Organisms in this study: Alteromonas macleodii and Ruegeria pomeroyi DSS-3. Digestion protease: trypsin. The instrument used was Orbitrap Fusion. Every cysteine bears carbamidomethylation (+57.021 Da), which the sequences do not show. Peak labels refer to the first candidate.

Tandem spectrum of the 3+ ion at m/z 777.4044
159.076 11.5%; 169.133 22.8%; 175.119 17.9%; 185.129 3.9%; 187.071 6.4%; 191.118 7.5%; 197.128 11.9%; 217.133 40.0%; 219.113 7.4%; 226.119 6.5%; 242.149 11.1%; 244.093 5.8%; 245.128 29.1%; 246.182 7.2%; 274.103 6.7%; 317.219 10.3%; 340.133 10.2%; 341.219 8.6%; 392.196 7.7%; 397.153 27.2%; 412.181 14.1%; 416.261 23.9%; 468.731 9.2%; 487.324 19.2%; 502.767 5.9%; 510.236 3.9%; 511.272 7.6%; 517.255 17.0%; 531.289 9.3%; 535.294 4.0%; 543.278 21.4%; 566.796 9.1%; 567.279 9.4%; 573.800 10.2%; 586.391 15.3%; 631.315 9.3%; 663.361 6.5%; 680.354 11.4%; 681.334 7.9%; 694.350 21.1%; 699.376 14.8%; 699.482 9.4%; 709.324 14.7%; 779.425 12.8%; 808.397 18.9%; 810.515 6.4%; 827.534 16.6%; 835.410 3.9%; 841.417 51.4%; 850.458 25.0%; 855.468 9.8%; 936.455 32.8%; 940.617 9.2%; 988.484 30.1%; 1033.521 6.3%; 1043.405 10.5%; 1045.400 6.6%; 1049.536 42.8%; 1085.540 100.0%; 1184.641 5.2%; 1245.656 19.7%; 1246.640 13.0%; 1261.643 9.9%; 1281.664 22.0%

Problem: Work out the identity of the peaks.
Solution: 159.076 b2+ | 169.133 int PV-CO | 175.119 y1+ | 197.128 int PV | 217.133 int PF-CO | 242.149 int QI | 244.093 int DQ | 245.128 int PF | 274.103 b3+ | 341.219 int VQI | 392.196 int PFF | 416.261 y3+ | 468.731 b10++ | 531.289 y4+ | 543.278 y8++ | 573.800 b12++ | 681.334 a8+ | 694.350 y5+ | 709.324 b8+ | 808.397 b9+ | 841.417 y6+ | 936.455 b10+ | 988.484 y7+ | 1049.536 b11+ | 1085.540 y8+ | 1245.656 b13+ | 1281.664 y10+

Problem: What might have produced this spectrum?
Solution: TGDGAGIHVQIPVPFFYDQIR
Probability correct: 0.99
Also possible: none
Apparently also in the isolation window: VLGCHIVAPGAGEMIQLVGIAVK, charge 3, m/z 778.10; its peaks: 246.182 y2+ | 317.219 y3+ | 487.324 y5+ | 586.391 y6+ | 680.354 b6+ | 779.425 b7+ | 827.534 y8+ | 850.458 b8+ | 940.617 y9+ | 1261.643 b13+